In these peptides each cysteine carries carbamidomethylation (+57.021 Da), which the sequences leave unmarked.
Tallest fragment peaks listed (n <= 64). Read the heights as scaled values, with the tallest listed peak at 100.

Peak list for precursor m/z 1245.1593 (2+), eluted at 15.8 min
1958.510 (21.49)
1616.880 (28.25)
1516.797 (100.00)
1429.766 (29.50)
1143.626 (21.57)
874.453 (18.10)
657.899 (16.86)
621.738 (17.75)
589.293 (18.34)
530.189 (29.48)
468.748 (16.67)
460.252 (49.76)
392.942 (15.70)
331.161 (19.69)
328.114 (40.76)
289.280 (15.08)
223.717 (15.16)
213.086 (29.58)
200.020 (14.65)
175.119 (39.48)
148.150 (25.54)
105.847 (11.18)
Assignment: KSDVTETLVSGTQLSQLIEGLDR
Match confidence: 90%
PTMs: none | Formula: C105H181N29O40 | Explained intensity: 46% | Cleavages seen: 7 of 22 | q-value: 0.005 | Precursor neutral mass: 2488.304 Da | Order not fixed by the main ion series: K1-D3, V4-L8, G11-I18, G20-D22
Ions assigned: y1 at 175.119 | y4 at 460.252 | y5 at 589.293 | y13 at 1429.766 | y14 at 1516.797 | b3 at 331.161 | b8 at 874.453

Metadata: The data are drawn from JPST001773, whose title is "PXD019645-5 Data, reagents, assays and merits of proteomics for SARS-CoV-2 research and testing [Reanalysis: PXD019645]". For digestion, trypsin was used. MS instrument: Orbitrap Fusion Lumos.